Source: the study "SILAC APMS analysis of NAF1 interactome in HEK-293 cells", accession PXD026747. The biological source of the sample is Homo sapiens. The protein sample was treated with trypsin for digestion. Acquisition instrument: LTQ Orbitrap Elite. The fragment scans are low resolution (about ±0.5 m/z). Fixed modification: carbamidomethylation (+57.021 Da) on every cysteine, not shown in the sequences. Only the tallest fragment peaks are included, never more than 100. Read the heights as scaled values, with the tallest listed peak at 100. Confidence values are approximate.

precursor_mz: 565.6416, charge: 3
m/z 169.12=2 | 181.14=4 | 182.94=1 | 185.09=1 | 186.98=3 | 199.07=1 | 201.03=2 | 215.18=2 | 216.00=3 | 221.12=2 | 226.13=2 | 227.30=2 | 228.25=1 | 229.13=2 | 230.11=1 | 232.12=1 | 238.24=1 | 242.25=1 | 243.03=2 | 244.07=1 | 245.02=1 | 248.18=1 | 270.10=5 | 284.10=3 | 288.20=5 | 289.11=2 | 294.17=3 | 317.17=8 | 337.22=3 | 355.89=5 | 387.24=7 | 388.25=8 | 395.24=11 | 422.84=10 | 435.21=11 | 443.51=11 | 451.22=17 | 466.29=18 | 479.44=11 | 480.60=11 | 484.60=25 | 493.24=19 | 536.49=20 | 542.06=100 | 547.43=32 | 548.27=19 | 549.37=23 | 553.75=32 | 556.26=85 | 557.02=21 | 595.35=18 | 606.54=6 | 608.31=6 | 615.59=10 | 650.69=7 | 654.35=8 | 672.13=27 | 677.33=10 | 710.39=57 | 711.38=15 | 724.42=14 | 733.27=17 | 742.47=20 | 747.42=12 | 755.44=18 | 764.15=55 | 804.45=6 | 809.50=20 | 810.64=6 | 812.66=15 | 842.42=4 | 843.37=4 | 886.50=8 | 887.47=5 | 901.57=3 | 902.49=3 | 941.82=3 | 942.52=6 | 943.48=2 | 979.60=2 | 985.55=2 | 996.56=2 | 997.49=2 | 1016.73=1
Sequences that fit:
1. APSK[Label:2H(4)]PWSQVDEATIR[Label:13C(6)] (confidence 99%)
Modifications: a SILAC label on K4 and a heavy SILAC label on R15; Chemical formula: C68[13C]6H113[2H]4N21O24; Mass error: -0.2 ppm; Protein match: 3'-5' RNA helicase YTHDC2 (YTHDC2, Q9H6S0); Protein positions: 1140-1154; Neutral mass: 1693.903 Da; Order taken from the database: S3-K4, P5-Q8
Assignments: 181.14 -> y1; 294.17 -> y2; 355.89 -> y6++; 388.25 -> b4; 395.24 -> y3; 466.29 -> y4; 493.24 -> b9++; 542.06 -> y14+++ or b10-H2O++; 595.35 -> y5; 615.59 -> b11++; 710.39 -> y6; 711.38 -> y6 isotope; 764.15 -> y13++; 809.50 -> y7; 810.64 -> y7 isotope; 812.66 -> y14++; 886.50 -> b8; 887.47 -> b8 isotope; 985.55 -> b9